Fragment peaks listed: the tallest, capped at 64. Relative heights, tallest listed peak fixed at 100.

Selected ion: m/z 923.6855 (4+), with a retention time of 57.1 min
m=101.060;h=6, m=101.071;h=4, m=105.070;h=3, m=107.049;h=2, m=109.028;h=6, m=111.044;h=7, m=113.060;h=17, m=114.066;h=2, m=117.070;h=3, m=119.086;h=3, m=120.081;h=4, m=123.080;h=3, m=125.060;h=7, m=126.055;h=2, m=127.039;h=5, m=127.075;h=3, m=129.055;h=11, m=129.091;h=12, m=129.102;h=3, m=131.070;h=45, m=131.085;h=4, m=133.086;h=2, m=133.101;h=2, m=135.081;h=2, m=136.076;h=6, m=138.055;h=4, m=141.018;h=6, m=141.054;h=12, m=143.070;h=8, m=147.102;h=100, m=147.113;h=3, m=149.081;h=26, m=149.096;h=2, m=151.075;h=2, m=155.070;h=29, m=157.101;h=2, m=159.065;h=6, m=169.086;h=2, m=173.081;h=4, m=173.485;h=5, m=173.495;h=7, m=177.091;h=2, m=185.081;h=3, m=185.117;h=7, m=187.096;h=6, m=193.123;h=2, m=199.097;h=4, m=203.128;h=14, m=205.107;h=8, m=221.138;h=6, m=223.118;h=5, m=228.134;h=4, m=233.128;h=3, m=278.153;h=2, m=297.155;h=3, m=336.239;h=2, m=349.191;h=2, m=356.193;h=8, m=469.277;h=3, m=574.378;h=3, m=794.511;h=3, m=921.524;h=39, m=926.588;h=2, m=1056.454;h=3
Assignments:
101.071 imm(Q)
120.081 imm(F)
129.102 y1-H2O
136.076 imm(Y)
147.113 y1
228.134 b2
278.153 y2
349.191 y3
356.193 b3
469.277 b4
Sequence: LNQLPAAGIEEM[Oxidation]LLSTESYSGANTLNNNSM[Oxidation]FAMK, about even; or LNQLP[Oxidation]AAGIEEM[Oxidation]LLSTESYSGANTLNNNSMFAMK, less likely
Observed mass: 3690.713 Da

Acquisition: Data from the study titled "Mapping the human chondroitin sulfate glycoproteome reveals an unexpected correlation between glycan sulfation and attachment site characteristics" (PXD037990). Experimental condition: organism: Homo sapiens; material: urine; clinical group: healthy; extract: strong anion exchange enriched chondroitin sulfate glycopeptides. Proteolysis was carried out with trypsin. Spectra were acquired by HCD fragmentation; the instrument was Orbitrap Fusion.